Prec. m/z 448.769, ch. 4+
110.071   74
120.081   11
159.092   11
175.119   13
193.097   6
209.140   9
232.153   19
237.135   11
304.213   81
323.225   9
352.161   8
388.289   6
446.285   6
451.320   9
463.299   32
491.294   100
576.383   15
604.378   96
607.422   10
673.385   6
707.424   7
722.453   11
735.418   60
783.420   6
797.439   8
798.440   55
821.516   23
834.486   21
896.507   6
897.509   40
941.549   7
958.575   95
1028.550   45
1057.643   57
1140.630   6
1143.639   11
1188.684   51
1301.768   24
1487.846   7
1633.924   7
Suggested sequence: [TMTpro]-WLMVHVDK[TMTpro]R
Est. probability: 99%
Modified residues: a TMTpro tag on the N-terminus and a TMTpro tag on K8 | Molecular formula: C70[13C]14H136N18[15N]4O18S | Monoisotopic mass: 1791.0475 Da | Bonds covered: 8 of 8 | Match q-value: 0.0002 | Protein match: Ubiquitin carboxyl-terminal hydrolase 47 (Usp47, A0A8I6A571) | Location: 1071-1079 | Stretches of unproven order: none
Interpreted peaks: 175.12 = y1 +R, 607.42 = y2 +K[TMTpro], 304.21 = y2++, 722.45 = y3 +D, 821.52 = y4 +V, 958.58 = y5 +H, 1057.64 = y6 +V, 1188.68 = y7 +M, 1301.77 = y8 +L, 491.29 = b1 +[TMTpro]-W, 604.38 = b2 +L, 735.42 = b3 +M, 834.49 = b4 +V, 941.55 = y5-NH3, 463.30 = a1, 576.38 = a2, 707.42 = a3, 209.14 = VH-CO internal, 237.14 = VH internal, 352.16 = HVD internal, 110.07 = immonium H, 159.09 = immonium W

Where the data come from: The sample derives from Rattus norvegicus. Sample conditions: material: hippocampus; time: aged (70 weeks old at start); tmt mix: ethanol gavage and water gavage rats; fraction: 1. Protease: trypsin. The instrument was Q Exactive HF.